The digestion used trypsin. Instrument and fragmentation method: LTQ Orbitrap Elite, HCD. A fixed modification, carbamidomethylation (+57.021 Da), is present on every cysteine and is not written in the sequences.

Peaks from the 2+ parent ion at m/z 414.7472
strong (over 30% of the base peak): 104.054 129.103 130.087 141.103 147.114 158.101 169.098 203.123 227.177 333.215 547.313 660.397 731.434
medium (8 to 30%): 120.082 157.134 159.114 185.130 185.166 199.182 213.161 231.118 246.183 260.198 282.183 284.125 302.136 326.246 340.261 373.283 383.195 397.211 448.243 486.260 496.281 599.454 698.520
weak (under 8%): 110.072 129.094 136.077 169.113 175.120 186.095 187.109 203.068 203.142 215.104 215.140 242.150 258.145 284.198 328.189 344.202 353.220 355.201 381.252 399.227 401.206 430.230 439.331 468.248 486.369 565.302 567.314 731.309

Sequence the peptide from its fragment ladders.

Since the precursor at m/z 414.7472 has charge 2+, its neutral mass is 827.480 Da.

We read the y series from the C-terminus, starting from water plus a proton (19.018):
y1 147.114: +128.096 = K
y2 246.183: +99.069 = V
y3 333.215: +87.032 = S
Mass difference, last y ion to MH+: 495.27 = an unassigned stretch

We read the b series from the N-terminus, starting from a proton (1.007):
b? 284.198: +283.191 = an unassigned stretch
b? 399.227: +115.029 = D
b? 496.281: +97.054 = P
Last b -> MH+ - H2O (whole peptide): 314.20 = an unassigned stretch

So far the sequence reads {283.191}DPSVK, with masses in place of the unread parts.

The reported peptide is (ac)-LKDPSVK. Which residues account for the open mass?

283.191: (ac)-LK, 283.190 by calculation
Peptide mass: 827.475 Da (calculated).

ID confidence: strong, 95%
Peaks accounted for:
147.114  y1
129.103  y1-H2O
130.087  y1-NH3
333.215  y3
246.183  y2
496.281  b4
399.227  b3
284.198  b2
565.302  b5-H2O